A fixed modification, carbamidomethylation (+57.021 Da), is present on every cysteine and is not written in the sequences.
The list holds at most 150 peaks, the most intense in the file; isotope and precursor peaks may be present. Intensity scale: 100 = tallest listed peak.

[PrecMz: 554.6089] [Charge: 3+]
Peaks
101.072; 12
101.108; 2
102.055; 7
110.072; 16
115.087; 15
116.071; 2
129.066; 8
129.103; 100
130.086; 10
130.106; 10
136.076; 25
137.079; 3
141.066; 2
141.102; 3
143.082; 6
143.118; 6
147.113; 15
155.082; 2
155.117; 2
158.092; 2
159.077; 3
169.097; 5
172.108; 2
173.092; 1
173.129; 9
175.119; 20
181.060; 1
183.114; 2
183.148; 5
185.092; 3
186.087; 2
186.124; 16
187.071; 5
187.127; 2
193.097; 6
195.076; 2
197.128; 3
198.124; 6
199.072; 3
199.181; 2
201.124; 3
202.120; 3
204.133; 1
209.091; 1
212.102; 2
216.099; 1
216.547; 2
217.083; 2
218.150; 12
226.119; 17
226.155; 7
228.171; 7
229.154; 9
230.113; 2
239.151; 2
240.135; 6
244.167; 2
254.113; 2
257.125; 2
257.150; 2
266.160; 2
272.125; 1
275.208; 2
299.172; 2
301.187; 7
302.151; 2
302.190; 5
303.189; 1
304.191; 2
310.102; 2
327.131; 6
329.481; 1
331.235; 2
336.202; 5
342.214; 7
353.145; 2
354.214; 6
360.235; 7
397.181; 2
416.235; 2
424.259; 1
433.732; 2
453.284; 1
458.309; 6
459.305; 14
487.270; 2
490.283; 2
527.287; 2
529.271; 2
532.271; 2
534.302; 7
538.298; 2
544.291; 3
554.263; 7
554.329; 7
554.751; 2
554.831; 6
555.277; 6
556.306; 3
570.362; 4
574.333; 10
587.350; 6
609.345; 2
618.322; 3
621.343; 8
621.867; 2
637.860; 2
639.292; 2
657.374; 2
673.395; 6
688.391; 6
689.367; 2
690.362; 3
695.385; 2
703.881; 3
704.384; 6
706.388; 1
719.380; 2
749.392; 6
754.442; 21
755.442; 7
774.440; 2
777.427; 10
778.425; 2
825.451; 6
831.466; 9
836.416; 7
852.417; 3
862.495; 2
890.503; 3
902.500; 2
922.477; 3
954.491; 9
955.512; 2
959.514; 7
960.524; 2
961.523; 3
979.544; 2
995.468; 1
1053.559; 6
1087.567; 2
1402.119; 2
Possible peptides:
1) AGEDTTGAGAGTVDVGKR (confidence 0.99)
PTMs: none
Theoretical neutral mass: 1660.8016 Da
Error: +1.9 ppm
From protein: Nicotinamide N-methyltransferase (NCU03708, Q1K7Z0)
Location: 99-116
Observed mass: 1660.805 Da
Order not fixed by the main ion series: A1-G2, E3-T6, G7-A8, G16-K17
Explained peaks: {"175.119": "y1", "360.235": "y3", "459.305": "y4", "574.333": "y5", "673.395": "y6", "774.440": "y7", "831.466": "y8", "416.235": "y8²⁺", "902.500": "y9", "959.514": "y10", "1087.567": "y12", "544.291": "y12²⁺", "129.066": "b2", "158.092": "y1-NH3", "172.108": "y3-NH3²⁺", "556.306": "y5-H2O", "101.072": "a2", "230.113": "a3", "101.108": "immonium K", "102.055": "immonium E", "960.524": "y10 iso1"}

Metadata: In terms of species, the sample is from Neurospora crassa. Sample details: strain: FGSC 2489; genotype: wild type; medium: Vogel's salts, pre-grown on 2% sucrose; treatment: D-galacturonic acid + L-rhamnose; dose: 1 mM each; time: 2 minute. Proteins were cut into peptides with trypsin. These spectra were measured on Q Exactive.